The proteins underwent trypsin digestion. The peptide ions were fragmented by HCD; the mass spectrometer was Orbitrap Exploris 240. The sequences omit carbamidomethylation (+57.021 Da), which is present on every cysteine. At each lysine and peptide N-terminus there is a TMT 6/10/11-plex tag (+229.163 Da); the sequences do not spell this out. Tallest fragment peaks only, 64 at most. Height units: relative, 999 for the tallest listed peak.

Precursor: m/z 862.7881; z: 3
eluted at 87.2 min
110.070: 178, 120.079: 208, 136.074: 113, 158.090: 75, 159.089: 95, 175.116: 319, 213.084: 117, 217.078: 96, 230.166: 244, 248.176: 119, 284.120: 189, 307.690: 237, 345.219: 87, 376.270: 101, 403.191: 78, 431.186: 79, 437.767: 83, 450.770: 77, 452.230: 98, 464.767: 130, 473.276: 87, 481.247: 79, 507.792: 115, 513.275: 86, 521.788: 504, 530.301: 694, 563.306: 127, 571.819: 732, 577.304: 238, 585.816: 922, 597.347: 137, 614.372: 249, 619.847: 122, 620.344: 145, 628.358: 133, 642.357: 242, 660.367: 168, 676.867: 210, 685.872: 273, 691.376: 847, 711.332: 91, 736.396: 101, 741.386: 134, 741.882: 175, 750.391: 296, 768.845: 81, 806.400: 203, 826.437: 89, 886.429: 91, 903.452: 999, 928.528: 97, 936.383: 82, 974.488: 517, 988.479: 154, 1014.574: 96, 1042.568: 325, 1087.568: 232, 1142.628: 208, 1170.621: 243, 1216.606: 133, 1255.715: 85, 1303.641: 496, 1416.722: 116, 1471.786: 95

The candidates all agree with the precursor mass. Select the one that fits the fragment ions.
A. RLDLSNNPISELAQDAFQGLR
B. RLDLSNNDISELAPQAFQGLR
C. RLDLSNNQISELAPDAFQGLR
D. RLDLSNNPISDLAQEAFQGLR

RLDLSNNQISELAPDAFQGLR, labeled C. Compare the matched b and y ions: 12 for A, 11 for B, 23 for C and 11 for D.

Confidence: secure
Annotation:
- y8, 903.452
- b8++, 585.816
- y6, 691.376
- y9, 974.488
- b7++, 521.788
- y12, 1303.641
- b7, 1042.568
- y1, 175.116
- b11++, 750.391
- b10++, 685.872
- b3, 614.372
- tag ion, 230.166
- b8, 1170.621
- b9++, 642.357
- b8-NH3++, 577.304
- b3++, 307.690
- y10, 1087.568
- b10-H2O++, 676.867
- a8, 1142.628
- imm. F, 120.079
- y7, 806.400
- APD internal, 284.120
- b11-NH3++, 741.882
- y5, 620.344
- b3-NH3, 597.347
- b11-H2O++, 741.386
- y11, 1216.606
- b6++, 464.767
- PD internal, 213.084
- y13, 1416.722
- y8++, 452.230
- b6, 928.528
- SE internal, 217.078
- a7, 1014.574
- y8-NH3, 886.429
- y3, 345.219
- y4, 473.276
- b7-NH3++, 513.275
- PDAF internal, 431.186
- y1-NH3, 158.090